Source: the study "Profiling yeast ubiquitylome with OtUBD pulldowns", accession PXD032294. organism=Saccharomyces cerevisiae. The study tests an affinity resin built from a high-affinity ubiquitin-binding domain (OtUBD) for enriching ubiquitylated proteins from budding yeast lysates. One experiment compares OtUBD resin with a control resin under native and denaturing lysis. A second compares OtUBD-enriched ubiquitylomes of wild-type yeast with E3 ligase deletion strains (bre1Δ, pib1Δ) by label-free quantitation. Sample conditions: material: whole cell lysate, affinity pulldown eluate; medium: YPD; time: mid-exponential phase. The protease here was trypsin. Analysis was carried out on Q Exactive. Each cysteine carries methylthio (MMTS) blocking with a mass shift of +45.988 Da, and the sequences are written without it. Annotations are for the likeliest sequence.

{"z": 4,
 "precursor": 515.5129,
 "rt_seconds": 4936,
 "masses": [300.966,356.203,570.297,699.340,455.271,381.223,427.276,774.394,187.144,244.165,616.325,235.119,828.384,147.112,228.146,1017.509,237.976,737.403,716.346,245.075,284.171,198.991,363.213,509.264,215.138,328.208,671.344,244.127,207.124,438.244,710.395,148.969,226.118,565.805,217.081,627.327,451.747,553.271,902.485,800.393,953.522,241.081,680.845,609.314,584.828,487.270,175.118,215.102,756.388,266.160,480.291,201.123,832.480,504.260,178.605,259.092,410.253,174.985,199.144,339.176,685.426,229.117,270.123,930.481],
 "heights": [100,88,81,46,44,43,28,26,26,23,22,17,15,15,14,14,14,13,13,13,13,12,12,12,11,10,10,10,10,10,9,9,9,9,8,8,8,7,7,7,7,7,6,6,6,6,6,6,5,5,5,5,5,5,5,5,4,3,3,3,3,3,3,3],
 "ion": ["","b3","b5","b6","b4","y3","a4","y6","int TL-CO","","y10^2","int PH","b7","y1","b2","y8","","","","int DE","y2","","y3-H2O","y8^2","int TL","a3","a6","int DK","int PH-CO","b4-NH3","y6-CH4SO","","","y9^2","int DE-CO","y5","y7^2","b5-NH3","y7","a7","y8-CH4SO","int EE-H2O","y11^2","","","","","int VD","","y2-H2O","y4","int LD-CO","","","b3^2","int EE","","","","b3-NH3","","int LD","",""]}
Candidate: RAQVDEETLDKFM(ox)VPHK
ID confidence: confident
Mods: oxidation on M13 | Formula: C89H143N25O29S | Bond coverage: 15 of 16 | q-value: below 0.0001 | Source protein: Tryptophan--tRNA ligase, cytoplasmic (WRS1, Q12109) | Residues: 395-411 | Organism: Saccharomyces cerevisiae